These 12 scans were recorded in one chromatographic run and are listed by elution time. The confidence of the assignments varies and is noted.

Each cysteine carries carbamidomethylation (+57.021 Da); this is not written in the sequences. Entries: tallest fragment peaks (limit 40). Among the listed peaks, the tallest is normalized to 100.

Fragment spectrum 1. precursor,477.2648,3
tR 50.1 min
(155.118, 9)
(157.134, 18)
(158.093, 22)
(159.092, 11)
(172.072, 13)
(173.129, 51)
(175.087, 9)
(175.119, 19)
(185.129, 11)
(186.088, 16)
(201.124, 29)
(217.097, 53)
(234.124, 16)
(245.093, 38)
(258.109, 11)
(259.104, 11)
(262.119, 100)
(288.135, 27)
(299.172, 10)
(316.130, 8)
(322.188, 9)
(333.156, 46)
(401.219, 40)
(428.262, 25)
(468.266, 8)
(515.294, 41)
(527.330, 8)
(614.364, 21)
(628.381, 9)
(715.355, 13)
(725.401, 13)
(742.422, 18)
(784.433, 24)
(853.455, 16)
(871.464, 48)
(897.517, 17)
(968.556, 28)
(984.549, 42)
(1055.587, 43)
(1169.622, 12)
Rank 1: FNALEQVKKLS(-h2o)GN
Confidence in the match: likely
Competing matches: FNALE(-h2o)QVKKLSGN (unlikely)
The doubt is over which residue is modified.
Peak annotations for the first candidate: {"b(2)": 262.119, "b(3)": 333.156, "y(9)": 984.549, "b(2)-17": 245.093, "a(2)": 234.124, "y(2)-18": 172.072, "y(3)": 259.104, "internal NAL": 299.172, "y(6)": 628.381, "b(3)-17": 316.130}

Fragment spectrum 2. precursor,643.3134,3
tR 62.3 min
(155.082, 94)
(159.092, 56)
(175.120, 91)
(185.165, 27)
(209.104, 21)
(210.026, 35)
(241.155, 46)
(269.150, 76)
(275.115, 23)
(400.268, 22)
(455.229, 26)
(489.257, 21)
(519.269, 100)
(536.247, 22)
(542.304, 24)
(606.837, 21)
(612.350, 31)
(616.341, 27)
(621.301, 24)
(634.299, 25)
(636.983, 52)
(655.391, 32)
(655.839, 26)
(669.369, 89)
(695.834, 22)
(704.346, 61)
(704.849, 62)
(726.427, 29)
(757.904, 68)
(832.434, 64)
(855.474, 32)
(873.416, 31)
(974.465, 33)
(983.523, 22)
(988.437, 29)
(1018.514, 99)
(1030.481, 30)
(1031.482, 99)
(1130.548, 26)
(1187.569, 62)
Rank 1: unidentified

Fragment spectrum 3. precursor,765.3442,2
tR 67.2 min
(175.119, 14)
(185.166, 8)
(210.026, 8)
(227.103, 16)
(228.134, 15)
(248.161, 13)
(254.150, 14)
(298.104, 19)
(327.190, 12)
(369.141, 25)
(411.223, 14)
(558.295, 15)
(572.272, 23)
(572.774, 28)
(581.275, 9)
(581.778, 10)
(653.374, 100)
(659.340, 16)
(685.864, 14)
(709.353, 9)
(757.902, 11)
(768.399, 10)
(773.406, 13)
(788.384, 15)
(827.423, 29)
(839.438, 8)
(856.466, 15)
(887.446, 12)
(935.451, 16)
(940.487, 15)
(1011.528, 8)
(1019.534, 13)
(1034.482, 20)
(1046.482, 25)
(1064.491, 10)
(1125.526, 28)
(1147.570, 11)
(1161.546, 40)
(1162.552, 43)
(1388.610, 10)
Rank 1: AAE(-h2o)DPEFETFYTK
Confidence in the match: possible
Competing matches: AAED(-h2o)PEFETFYTK (unlikely)
The doubt is over which residue is modified.
From protein: Photosystem II D2 protein (psbD, P06007)
Residues: 305-317
Peak annotations for the first candidate: {"y(9) M+1": 1162.552, "y(9)": 1161.546, "y(9)-18(2+) M+1": 572.774, "b(4)": 369.141, "y(8)-18": 1046.482, "y(9)-18(2+)": 572.272, "internal AE(-h2o)D": 298.104, "y(5)": 659.340, "y(7)": 935.451, "y(6)": 788.384, "y(4)": 558.295, "y(3)": 411.223, "y(2)": 248.161, "y(8)": 1064.491, "y(9)(2+) M+1": 581.778, "y(9)(2+)": 581.275}

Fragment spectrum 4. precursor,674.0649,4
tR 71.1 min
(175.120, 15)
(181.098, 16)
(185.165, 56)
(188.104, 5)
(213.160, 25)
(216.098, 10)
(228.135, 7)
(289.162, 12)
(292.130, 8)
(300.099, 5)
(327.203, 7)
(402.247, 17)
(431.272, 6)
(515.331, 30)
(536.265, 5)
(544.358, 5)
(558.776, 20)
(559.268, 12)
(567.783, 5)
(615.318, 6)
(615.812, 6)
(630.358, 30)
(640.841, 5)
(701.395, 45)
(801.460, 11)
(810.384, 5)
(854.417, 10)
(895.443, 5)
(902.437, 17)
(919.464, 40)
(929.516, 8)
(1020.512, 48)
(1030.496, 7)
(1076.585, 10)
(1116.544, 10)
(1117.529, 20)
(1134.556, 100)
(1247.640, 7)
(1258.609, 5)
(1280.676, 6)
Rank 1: not identified

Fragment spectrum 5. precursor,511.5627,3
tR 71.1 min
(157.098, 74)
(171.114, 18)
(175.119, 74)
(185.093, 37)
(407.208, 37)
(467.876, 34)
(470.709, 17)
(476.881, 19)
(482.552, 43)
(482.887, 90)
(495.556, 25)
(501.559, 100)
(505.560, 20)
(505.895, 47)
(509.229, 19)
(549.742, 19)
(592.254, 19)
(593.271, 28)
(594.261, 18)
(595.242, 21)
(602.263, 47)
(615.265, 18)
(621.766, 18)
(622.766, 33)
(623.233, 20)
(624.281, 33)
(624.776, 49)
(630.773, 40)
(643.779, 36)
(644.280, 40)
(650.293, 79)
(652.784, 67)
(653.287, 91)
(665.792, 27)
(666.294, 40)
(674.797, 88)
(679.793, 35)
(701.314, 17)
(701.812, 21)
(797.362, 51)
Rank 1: SPTGEIIFGGETMR + a calcium ion in place of two protons (+37.947 Da) (site open)
Confidence in the match: probable
From protein: Photosystem II CP43 reaction center protein (psbC, P10898)
Residues: 332-345
Peak annotations: {"y(12)(2+)": 674.797, "y(6)": 650.293, "a(2)": 157.098, "y(1)": 175.119, "y(7)": 797.362, "y(13)(3+)": 482.552, "y(12)-18(2+) M+1": 666.294, "b(2)": 185.093, "y(3)": 407.208, "y(11)(2+)": 624.281, "y(5)": 593.271, "y(12)-18(2+)": 665.792, "a(6)": 595.242, "b(6)": 623.233, "prec-18(3+)": 505.560, "y(11)-18(2+)": 615.265}

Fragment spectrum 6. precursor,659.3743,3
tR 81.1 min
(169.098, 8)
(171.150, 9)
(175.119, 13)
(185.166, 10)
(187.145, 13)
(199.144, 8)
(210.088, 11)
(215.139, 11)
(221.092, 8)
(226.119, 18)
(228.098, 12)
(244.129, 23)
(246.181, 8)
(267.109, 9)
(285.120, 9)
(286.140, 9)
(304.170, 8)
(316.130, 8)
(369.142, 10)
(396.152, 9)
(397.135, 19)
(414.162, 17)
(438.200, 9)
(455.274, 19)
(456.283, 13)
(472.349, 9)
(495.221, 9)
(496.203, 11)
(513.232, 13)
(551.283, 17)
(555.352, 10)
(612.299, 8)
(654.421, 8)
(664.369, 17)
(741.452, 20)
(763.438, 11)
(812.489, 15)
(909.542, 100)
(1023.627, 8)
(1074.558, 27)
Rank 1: (ac)-ANGEVVVDKIPAGPDLIVK
Confidence in the match: likely
Peak annotations: {"y(9)": 909.542, "internal DK": 244.129, "y(7)": 741.452, "y(9)(2+)": 455.274, "b(4)-17": 397.135, "internal PAG": 226.119, "b(4)": 414.162, "internal PAGPDL": 551.283, "y(8)": 812.489, "b(5)": 513.232, "internal VDKI": 456.283, "b(2)": 228.098, "b(2)-18": 210.088, "b(5)-17": 496.203, "b(4)-18": 396.152, "internal GEV": 286.140, "b(5)-18": 495.221, "y(4)": 472.349, "b(3)-18": 267.109, "internal PAGPD": 438.200, "b(3)": 285.120, "internal VV-28": 171.150, "y(2)": 246.181, "b(6)": 612.299, "internal VV": 199.144, "internal PA": 169.098}

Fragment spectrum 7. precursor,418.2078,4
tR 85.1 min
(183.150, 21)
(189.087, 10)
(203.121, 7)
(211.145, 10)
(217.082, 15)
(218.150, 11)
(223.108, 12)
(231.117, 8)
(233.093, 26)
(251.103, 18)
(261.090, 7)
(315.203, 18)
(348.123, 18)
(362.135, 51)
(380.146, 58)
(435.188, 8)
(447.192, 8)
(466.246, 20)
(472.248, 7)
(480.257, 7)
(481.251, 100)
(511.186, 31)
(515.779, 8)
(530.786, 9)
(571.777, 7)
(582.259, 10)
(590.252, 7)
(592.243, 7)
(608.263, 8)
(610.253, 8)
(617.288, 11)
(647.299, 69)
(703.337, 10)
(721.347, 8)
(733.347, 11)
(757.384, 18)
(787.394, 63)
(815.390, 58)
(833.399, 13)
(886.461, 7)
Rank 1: YSEMVVPILSPDPAK with an aluminium ion in place of three protons (+23.958 Da); the site is not settled
Confidence in the match: probable
From protein: Cytochrome f (petA, P23577)
Residues: 154-168
Peak annotations: {"y(9)(2+)": 481.251, "internal PILSPD(al)": 647.299, "b(3)": 380.146, "b(3)-18": 362.135, "b(4)": 511.186, "b(2)-18": 233.093, "internal PI-28": 183.150, "internal SEM": 348.123, "y(3)": 315.203, "b(2)": 251.103, "internal SE": 217.082, "a(2)": 223.108, "y(2)": 218.150, "y(7)-18": 733.347, "internal PI": 211.145, "a(5)": 582.259, "internal SE-28": 189.087, "y(10)(2+)": 530.786, "b(5)": 610.253, "internal SEMV": 447.192, "internal MV": 231.117, "internal EM": 261.090, "internal MV-28": 203.121, "y(9)-18(2+)": 472.248, "b(5)-18": 592.243}

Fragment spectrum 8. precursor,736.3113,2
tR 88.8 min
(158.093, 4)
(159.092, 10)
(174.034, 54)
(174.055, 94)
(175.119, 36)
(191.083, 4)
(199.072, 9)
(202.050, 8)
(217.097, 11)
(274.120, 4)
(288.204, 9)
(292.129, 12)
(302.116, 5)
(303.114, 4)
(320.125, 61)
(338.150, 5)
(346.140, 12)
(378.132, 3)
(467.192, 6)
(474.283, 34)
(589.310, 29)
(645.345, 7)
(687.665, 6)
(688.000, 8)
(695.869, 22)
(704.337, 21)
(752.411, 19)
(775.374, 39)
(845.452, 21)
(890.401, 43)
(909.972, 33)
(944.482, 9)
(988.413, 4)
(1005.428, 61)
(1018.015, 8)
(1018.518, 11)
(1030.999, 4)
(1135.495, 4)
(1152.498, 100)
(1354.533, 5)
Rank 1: TW(diox)FDDADDWLR
Confidence in the match: probable
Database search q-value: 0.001
From protein: Photosystem II D2 protein (psbD, P06007)
Residues: 13-23
Peak annotations: {"y(9)": 1152.498, "b(2)": 320.125, "y(8)": 1005.428, "y(7)": 890.401, "y(6)": 775.374, "y(1)": 175.119, "y(3)": 474.283, "y(4)": 589.310, "y(5)": 704.337, "a(2)": 292.129, "W immonium": 159.092, "y(2)": 288.204, "b(3)": 467.192, "b(2)-18": 302.116, "y(1)-17": 158.093, "internal FDD": 378.132}

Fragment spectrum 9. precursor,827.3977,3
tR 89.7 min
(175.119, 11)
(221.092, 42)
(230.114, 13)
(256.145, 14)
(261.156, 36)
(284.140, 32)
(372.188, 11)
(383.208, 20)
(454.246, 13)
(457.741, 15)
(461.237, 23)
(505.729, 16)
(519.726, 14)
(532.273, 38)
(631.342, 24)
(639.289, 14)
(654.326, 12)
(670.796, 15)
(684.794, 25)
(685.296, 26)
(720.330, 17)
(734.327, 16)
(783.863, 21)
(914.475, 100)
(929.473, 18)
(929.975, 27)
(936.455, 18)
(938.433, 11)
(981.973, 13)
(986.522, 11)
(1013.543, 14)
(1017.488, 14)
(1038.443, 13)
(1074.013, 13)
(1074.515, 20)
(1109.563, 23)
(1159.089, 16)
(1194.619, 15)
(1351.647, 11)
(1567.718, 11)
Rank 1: unknown

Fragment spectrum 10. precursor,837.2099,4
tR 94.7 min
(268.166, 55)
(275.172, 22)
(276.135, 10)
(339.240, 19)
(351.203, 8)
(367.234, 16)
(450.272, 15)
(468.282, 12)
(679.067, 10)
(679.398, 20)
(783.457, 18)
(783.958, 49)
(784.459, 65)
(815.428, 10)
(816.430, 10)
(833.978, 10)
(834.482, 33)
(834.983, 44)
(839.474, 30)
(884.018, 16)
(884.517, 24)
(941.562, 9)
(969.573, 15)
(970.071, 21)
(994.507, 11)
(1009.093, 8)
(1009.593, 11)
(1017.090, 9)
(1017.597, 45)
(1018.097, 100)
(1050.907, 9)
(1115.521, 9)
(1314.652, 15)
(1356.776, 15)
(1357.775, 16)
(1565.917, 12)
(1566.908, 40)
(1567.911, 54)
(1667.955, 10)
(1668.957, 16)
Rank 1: AKPSKVNSDFQE(-h2o)PGLVTPLGTLLRPLNSEAGK
Confidence in the match: unlikely
Competing matches: AKPSKVNSD(-h2o)FQEPGLVTPLGTLLRPLNSEAGK (unlikely); AKPSKVNS(-h2o)DFQEPGLVTPLGTLLRPLNSEAGK (unlikely); AKPS(-h2o)KVNSDFQEPGLVTPLGTLLRPLNSEAGK (unlikely)
The doubt is over which residue is modified.
Peak annotations for the first candidate: {"y(3)": 275.172, "y(15)(2+)": 783.457, "y(15)": 1565.917, "y(8) M+1": 816.430, "y(8)": 815.428, "y(16)(2+)": 833.978, "y(20)(2+)": 1017.090}

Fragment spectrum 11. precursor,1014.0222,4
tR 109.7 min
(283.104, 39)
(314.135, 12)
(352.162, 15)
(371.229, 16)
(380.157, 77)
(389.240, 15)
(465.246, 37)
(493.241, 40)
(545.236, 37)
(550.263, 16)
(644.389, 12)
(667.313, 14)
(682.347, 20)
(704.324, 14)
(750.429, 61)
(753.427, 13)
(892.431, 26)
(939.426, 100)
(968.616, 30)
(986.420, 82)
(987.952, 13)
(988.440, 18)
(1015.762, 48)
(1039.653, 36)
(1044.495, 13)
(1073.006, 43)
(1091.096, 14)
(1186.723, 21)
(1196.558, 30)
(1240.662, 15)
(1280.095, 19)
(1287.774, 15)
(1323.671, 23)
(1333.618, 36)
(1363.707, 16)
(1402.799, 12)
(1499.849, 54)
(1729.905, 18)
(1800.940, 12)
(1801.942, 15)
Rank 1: no reliable match

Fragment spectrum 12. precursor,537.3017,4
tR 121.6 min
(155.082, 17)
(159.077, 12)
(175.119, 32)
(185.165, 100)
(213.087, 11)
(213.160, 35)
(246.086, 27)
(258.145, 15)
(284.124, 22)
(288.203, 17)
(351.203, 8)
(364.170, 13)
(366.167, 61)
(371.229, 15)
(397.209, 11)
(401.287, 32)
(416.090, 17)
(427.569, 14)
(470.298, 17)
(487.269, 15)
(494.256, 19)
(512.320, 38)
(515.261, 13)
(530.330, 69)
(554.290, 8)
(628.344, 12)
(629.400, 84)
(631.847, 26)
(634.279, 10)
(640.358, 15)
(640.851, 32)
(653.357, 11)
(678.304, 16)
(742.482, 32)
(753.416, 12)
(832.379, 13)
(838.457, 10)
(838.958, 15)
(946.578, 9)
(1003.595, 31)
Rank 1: no confident match

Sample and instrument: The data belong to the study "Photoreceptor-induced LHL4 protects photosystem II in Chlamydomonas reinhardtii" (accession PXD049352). Sample: Chlamydomonas reinhardtii. Mildly lysed cells crosslinked with DMTMM, thylakoids purified and separated by BN-PAGE; LHL4 bands excised, re-crosslinked, in-gel digested; 180 min LC gradient, Orbitrap Exploris 480, stepped HCD, charge 3-8. Digested with trypsin. The mass spectrometer used for acquisition was Orbitrap Exploris 480.